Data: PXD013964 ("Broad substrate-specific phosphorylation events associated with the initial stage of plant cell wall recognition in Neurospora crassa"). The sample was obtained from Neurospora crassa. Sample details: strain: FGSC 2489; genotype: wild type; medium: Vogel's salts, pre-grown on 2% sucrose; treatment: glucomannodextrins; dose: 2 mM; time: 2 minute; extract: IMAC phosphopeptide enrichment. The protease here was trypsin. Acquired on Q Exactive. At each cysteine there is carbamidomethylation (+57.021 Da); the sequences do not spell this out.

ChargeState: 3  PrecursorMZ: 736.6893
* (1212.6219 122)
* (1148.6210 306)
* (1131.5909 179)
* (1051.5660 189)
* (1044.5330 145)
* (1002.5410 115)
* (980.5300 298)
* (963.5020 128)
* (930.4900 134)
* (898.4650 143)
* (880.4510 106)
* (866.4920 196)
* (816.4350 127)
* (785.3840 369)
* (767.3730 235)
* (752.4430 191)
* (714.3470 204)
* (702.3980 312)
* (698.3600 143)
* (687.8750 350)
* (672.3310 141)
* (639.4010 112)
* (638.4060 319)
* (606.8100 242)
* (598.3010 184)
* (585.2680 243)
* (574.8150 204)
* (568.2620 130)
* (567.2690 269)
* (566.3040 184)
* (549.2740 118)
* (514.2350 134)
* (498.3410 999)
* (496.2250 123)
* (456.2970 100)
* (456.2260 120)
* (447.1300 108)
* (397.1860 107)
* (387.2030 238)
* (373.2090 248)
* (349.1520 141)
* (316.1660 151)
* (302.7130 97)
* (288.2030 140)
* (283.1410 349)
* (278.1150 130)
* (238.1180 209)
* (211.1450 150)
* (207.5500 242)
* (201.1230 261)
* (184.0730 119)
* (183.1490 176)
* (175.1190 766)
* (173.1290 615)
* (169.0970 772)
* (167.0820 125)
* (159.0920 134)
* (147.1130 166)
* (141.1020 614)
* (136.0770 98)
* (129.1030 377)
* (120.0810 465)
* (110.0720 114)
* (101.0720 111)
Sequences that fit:
1) SIES(ph)PAFAIPANNNGM(ox)PLIR - fairly high, 95%
PTMs: phosphorylation on S4 and oxidation on M16; Chemical formula: C93H151N26O32PS; Precursor mass error: +0.7 ppm; Explained intensity: 51%; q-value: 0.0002; Measured neutral mass: 2207.046 Da
Assigned peaks: 498.3410 -> y4, 175.1190 -> y1, 173.1290 -> a2, 120.0810 -> immonium F, 785.3840 -> b8-H3PO4, 283.1410 -> int PAN, 702.3980 -> y6, 1148.6210 -> y11-CH4SO, 980.5300 -> y9-CH4SO, 567.2690 -> b6-H3PO4, 201.1230 -> b2, 606.8100 -> y11++, 387.2030 -> int PAFA, 574.8150 -> y11-CH4SO++, 714.3470 -> b7-H3PO4, 752.4430 -> y7-CH4SO, 1051.5660 -> y10-CH4SO, 598.3010 -> y11-NH3++, 316.1660 -> int PAF, 1044.5330 -> y9, 898.4650 -> b9-H3PO4, 288.2030 -> y2, 930.4900 -> y8, 816.4350 -> y7, 1212.6219 -> y11, 397.1860 -> int PANN